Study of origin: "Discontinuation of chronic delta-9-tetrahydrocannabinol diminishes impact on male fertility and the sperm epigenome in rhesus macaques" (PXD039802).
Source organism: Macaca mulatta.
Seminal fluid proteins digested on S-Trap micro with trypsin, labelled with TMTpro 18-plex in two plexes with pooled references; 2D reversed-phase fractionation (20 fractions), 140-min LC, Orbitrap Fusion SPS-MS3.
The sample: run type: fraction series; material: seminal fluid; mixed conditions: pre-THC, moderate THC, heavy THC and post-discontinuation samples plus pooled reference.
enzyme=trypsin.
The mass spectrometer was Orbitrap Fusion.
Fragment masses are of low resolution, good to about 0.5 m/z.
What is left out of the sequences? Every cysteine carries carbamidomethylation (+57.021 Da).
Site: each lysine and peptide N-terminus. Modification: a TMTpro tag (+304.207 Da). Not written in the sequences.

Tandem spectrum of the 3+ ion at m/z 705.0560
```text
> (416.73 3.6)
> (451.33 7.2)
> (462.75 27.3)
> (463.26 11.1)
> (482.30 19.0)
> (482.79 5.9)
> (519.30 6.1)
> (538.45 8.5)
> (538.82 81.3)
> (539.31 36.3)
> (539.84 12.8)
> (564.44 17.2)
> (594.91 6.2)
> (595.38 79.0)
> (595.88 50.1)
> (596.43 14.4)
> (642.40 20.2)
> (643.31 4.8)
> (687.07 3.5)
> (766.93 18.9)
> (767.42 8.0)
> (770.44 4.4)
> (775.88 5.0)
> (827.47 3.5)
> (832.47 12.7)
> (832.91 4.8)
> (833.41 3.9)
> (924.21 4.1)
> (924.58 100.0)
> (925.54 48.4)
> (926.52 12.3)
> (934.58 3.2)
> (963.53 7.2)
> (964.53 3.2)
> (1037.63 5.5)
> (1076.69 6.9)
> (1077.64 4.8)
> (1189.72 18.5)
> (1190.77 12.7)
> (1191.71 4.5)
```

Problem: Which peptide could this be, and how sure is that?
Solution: PGMLEMLLPGQPEAVAR
Probability: 0.99
Alternatives: none found

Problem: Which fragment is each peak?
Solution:
mz,ion
462.75,y9^2+
482.30,b6^2+
519.30,y10^2+
538.82,b7^2+
595.38,b8^2+
642.40,y6
643.31,y6 iso1
770.44,y7
775.88,b12-H2O^2+
827.47,y8
832.47,b5
924.58,y9
925.54,y9 iso1
934.58,b15^2+
963.53,b6
964.53,b6 iso1
1037.63,y10
1076.69,b7
1077.64,b7 iso1
1189.72,b8
1190.77,b8 iso1

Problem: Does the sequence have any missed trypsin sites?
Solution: Zero missed sites.

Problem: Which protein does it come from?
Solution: Glutathione synthetase (GSS, F7EMC7), residues 314 to 330 (not unique: other genes encoding it, 1).